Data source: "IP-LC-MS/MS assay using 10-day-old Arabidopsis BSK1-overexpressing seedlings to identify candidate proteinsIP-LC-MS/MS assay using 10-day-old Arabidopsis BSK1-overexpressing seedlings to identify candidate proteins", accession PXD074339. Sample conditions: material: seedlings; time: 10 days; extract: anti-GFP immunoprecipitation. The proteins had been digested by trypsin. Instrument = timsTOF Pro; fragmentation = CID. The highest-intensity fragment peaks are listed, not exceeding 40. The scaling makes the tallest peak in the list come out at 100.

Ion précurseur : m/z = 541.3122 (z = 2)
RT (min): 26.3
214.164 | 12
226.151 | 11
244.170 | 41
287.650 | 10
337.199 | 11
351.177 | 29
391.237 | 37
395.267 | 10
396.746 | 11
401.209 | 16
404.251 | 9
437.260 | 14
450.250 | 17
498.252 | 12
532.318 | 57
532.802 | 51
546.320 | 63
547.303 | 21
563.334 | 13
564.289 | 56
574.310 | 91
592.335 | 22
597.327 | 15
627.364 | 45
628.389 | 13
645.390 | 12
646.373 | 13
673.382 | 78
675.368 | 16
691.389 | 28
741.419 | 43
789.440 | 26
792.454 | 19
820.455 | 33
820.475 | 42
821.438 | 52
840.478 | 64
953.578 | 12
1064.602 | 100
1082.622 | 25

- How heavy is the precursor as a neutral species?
  Neutral mass = 2 × (m/z − 1.00728) = 1080.610 Da.

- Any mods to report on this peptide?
  Nope.

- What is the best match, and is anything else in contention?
  QLVNHVFPK - high

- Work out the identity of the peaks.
  244.170 (y2+), 337.199 (b6-H2O++), 351.177 (internal-VNH), 391.237 (y3+), 437.260 (b4-H2O+), 450.250 (internal-VNHV), 498.252 (internal-NHVF), 532.318 (parent-H2O++), 532.802 (parent-NH3++), 574.310 (b5-H2O+), 592.335 (b5+), 627.364 (y5+), 673.382 (b6-H2O+), 691.389 (b6+), 741.419 (y6+), 820.455 (b7-H2O+), 821.438 (b7-NH3+), 840.478 (y7+), 953.578 (y8+)